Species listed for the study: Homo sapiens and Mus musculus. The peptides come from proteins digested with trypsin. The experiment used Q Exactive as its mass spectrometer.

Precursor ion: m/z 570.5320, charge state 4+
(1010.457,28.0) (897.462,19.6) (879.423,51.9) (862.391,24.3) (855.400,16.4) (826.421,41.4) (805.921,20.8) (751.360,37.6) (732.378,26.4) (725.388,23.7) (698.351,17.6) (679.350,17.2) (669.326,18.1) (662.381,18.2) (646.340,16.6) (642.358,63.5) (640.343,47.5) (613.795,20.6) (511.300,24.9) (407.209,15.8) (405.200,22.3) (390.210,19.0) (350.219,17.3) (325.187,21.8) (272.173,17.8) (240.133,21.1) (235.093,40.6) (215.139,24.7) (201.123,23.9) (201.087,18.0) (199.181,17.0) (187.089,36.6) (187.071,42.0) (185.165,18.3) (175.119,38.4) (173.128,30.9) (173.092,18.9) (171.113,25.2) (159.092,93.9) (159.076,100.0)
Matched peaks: y4 = 511.300; y5 = 640.343; y6 = 826.421; y7 = 897.462; y10++ = 613.795; y18+++ = 698.351; b2 = 187.071; b8 = 855.400; b18++ = 1010.457; y6-NH3++ = 405.200; a2 = 159.076; W immonium = 159.092
Peptide call: DADGRPDKVVAEEAWENHLK
Est. probability: 0.90
Mods: none | Chemical formula: C98H151N29O34 | Error: +0.5 ppm | Cleavages seen: 8 of 19 | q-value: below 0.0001 | Order not fixed by the main ion series: D1-A2, D3-K8, A11-E13, N17-H18, L19-K20